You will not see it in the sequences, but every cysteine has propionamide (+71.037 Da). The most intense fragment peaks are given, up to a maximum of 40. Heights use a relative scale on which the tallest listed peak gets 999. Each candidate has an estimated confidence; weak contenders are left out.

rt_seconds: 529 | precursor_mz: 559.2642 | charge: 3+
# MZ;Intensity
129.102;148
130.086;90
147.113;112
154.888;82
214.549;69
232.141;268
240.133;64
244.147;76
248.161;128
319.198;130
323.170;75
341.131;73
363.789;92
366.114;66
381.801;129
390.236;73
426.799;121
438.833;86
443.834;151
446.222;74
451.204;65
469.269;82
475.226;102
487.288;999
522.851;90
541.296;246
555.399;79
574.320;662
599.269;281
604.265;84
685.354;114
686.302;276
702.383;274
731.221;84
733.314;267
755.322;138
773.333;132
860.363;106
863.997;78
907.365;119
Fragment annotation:
- y1 +K, 147.113
- y2 +T, 248.161
- y3 +A, 319.198
- y4 +A, 390.236
- y5 +P, 487.288
- y5^2, 244.147
- y6 +S, 574.320
- y7 +Q, 702.383
- b5, 599.269
- b6 +S, 686.302
- b7 +S, 773.333
- b8 +S, 860.363
- y1-H2O, 129.102
- y1-NH3, 130.086
- y7-NH3, 685.354
- b7-H2O, 755.322
- PAA internal, 240.133
Potential peptides:
- KPEEDSSSNQSPAATK (confident)
Modified residues: none
Elemental formula: C67H110N20O30
Theoretical neutral mass: 1674.7697 Da
Error: +0.7 ppm
Explained intensity: 60%
Bonds covered: 11 of 15
Source protein: Reticulon-1 (RTN1, Q16799)
Location: 553-568
Taxon: Homo sapiens
Neutral mass: 1674.771 Da

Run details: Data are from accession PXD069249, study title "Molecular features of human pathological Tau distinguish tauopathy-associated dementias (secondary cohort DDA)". The sample is from Homo sapiens. Pathological Tau was isolated from post-mortem brain tissue of people with different tauopathies to find disease-specific molecular features. This subset compares progressive supranuclear palsy, corticobasal degeneration and Pick's disease in one brain region (Brodmann area 39). Brain homogenised, sarkosyl-insoluble fraction isolated, FASP digestion with trypsin, C18 desalting; nanoLC (120 min gradient, C18) on Q Exactive, label-free DDA with HCD. The sample: material: brain tissue, Brodmann area 39; extract: sarkosyl-insoluble fraction; clinical group: corticobasal degeneration. Proteolysis was carried out with trypsin. Instrument: Q Exactive HF; fragmentation: HCD.